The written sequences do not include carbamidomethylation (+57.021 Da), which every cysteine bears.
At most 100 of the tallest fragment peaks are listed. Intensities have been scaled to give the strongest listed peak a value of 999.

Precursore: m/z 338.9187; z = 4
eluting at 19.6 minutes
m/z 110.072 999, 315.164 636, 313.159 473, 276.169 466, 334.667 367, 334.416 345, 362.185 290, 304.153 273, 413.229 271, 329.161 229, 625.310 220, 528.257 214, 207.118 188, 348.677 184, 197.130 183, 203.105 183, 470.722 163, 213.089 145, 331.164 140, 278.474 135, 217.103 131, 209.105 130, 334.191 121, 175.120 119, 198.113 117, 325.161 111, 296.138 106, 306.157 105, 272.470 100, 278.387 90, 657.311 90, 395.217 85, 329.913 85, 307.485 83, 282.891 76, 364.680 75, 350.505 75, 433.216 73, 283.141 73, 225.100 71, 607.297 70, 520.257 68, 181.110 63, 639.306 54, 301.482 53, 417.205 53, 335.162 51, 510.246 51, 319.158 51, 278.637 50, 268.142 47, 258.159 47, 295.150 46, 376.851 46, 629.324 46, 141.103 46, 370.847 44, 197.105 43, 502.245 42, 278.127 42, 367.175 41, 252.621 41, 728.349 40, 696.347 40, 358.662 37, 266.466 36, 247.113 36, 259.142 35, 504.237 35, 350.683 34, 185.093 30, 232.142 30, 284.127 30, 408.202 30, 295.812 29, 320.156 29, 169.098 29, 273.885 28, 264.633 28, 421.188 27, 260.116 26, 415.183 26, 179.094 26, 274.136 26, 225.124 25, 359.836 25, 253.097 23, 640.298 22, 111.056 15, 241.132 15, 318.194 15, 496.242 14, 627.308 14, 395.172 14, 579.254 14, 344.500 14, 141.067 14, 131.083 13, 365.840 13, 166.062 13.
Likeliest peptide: [-17.0265]-QLHASHAPDHTR
Match confidence: almost certain
Calculated mass: 1351.6381 Da | Share of listed intensity explained: 75% | Protein: Tumor necrosis factor alpha-induced protein 3 (TNFAIP3, P21580) | Location: 503-514 | Species: Homo sapiens | Precursor neutral mass: 1351.646 Da
Peak labels:
110.072 → immonium H
141.103 → AP-CO internal
169.098 → AP internal
175.120 → y1
185.093 → PD-CO internal
197.105 → SH-CO internal
197.130 → a2
198.113 → y3-H2O^2+
207.118 → y3^2+
209.105 → y5^3+
213.089 → PD internal
225.100 → SH internal
225.124 → b2
253.097 → DH internal
258.159 → y2-H2O
259.142 → y2-NH3
264.633 → y4^2+
276.169 → y2
278.127 → HAS-H2O internal
278.474 → y7^3+
282.891 → y10^4+
283.141 → y10^4+ M+1
284.127 → APD internal
296.138 → HAS internal
304.153 → y5-H2O^2+
306.157 → HAP internal
307.485 → y8^3+
313.159 → y5^2+
320.156 → b6-H2O^2+
329.161 → b6^2+
331.164 → y9^3+
334.191 → a3
334.416 → parent-H2O^4+
334.667 → parent-H2O^4+ M+1
348.677 → y6^2+
359.836 → b10^3+
362.185 → b3
364.680 → b7^2+
367.175 → ASHA internal
376.851 → y10^3+
395.217 → y3-H2O
408.202 → y7-H2O^2+
413.229 → y3
417.205 → y7^2+
421.188 → HAPD internal
470.722 → b9^2+
496.242 → y9^2+
502.245 → b5-H2O
510.246 → y4-H2O
520.257 → b5
528.257 → y4
607.297 → y5-H2O
625.310 → y5
629.324 → a6
639.306 → b6-H2O
657.311 → b6
696.347 → y6
728.349 → b7

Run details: Species of origin: Homo sapiens. Proteins were subjected to digestion with trypsin. Ions fragmented via HCD.